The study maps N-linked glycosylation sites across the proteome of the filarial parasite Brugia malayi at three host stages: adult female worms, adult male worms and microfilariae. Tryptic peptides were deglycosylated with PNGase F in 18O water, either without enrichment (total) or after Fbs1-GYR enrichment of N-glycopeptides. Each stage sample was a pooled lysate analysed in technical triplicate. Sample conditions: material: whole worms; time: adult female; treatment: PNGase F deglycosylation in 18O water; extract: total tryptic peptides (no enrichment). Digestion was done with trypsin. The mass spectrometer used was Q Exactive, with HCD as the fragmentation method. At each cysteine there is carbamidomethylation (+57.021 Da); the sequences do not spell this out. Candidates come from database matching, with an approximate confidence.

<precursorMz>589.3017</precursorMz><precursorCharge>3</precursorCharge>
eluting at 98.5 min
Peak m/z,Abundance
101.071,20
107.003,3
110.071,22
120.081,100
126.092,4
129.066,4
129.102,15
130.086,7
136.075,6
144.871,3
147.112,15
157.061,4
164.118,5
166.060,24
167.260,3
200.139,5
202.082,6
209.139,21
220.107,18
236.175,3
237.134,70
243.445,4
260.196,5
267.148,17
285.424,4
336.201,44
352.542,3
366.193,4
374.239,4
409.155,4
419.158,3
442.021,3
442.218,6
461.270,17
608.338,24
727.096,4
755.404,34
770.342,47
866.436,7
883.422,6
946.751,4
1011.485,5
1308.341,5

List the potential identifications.
VHVFGDDLQFFSNLK (near certain)

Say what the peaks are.
101.071 immonium Q | 110.071 immonium H | 120.081 immonium F | 129.102 y1-H2O | 130.086 y1-NH3 | 147.112 y1 | 202.082 int SN | 209.139 a2 | 237.134 b2 | 260.196 y2 | 336.201 b3 | 374.239 y3 | 442.218 b8++ | 461.270 y4 | 608.338 y5 | 755.404 y6 | 770.342 b7 | 866.436 y7-NH3 | 883.422 b8 | 1011.485 b9

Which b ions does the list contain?
b2, b3, b7, b8 and b9.